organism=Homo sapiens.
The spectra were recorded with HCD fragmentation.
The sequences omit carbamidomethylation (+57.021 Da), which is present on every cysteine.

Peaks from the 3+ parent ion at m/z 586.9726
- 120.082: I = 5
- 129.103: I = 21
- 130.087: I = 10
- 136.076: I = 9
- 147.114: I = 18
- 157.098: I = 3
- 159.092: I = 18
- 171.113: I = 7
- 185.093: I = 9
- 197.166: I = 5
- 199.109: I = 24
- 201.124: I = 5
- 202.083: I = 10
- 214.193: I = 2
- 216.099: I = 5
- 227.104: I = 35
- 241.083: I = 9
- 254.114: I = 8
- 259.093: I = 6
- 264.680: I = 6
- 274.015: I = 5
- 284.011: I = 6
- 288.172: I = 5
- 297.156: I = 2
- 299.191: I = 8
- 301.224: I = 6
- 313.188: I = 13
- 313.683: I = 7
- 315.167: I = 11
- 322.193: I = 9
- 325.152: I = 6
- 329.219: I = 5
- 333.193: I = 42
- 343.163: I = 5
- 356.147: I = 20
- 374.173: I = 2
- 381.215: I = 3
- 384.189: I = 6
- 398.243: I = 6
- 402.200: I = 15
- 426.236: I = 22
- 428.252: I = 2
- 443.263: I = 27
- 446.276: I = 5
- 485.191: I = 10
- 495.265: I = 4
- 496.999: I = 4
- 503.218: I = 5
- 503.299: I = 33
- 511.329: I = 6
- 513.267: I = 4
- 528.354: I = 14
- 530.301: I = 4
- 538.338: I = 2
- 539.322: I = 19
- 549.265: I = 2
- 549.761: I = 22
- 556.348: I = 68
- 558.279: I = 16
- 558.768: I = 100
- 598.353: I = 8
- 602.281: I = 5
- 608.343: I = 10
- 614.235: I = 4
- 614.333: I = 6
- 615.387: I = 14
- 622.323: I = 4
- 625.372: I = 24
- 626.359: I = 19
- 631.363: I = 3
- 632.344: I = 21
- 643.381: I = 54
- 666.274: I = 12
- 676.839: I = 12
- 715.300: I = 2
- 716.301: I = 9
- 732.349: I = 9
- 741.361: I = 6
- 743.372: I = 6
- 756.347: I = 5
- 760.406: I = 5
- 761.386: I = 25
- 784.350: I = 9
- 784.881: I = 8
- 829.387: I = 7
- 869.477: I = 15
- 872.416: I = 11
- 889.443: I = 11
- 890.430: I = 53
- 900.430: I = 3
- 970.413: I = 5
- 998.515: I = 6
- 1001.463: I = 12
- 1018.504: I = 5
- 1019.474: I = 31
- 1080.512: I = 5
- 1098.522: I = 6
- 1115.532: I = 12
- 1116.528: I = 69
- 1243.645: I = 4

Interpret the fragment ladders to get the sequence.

The precursor at m/z 586.9726 with charge 3+ has a neutral mass of 1757.896 Da.

From the C-terminus, the y series, with water plus one proton (19.018) as its origin:
y1 147.114: +128.096 = K
y2 333.193: +186.079 = W
y3 446.276: +113.083 = L/I
y4 503.299: +57.023 = G
y5 632.344: +129.045 = tentatively E
y6 761.386: +129.042 = E
y7 890.430: +129.044 = E
y8 1019.474: +129.044 = E
y9 1116.528: +97.054 = P
Delta (MH+ - last y): 642.38 = a stretch of undetermined residues

Series: b; read from: N-terminus; start: a proton (1.007):
b? 329.219: +328.212 = a stretch of undetermined residues
b? 443.263: +114.044 = N
b? 556.348: +113.085 = L/I
b? 643.381: +87.033 = S
b? 869.477: +226.096 = a gap consistent with E + P
b? 998.515: +129.038 = E

Putting the steps together: <328.212>NLSPEEE<129.045>GLWK. This is not a full sequence. Read L as L or I.

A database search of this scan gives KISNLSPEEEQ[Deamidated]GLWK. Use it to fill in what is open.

328.212: KIS, 328.211 by calculation
129.045: Q[Deamidated], 129.043 by calculation
Whole peptide: calculated 1757.884 Da, measured 1757.896.

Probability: 99%
Ion assignments: 129.103 (y1-H2O+); 130.087 (y1-NH3+); 147.114 (y1+); 157.098 (int SP-CO); 159.092 (imm(W)); 171.113 (int GL); 185.093 (int SP); 199.109 (int PE-CO); 201.124 (int IS); 202.083 (int SN); 214.193 (a2+); 227.104 (int PE); 241.083 (int EE-H2O); 259.093 (int EE); 297.156 (int ISN-H2O); 301.224 (a3+); 313.188 (b6-H2O++); 313.683 (b6-NH3++); 315.167 (int ISN); 322.193 (b6++); 329.219 (b3+); 333.193 (y2+); 356.147 (int PEE); 402.200 (int SNLS); 426.236 (b4-NH3+); 428.252 (int ISNL); 443.263 (b4+); 446.276 (y3+); 485.191 (int PEEE); 503.299 (y4+); 528.354 (a5+); 538.338 (b5-H2O+); 539.322 (b5-NH3+); 549.761 (y9-H2O++); 556.348 (b5+); 558.768 (y9++); 602.281 (y10++); 614.235 (int PEEEQ[Deamidated]); 615.387 (a6+); 625.372 (b6-H2O+); 626.359 (b6-NH3+); 632.344 (y5+); 643.381 (b6+); 743.372 (y6-H2O+); 761.386 (y6+); 869.477 (b8+); 872.416 (y7-H2O+); 890.430 (y7+); 998.515 (b9+); 1001.463 (y8-H2O+); 1019.474 (y8+); 1098.522 (y9-H2O+); 1116.528 (y9+)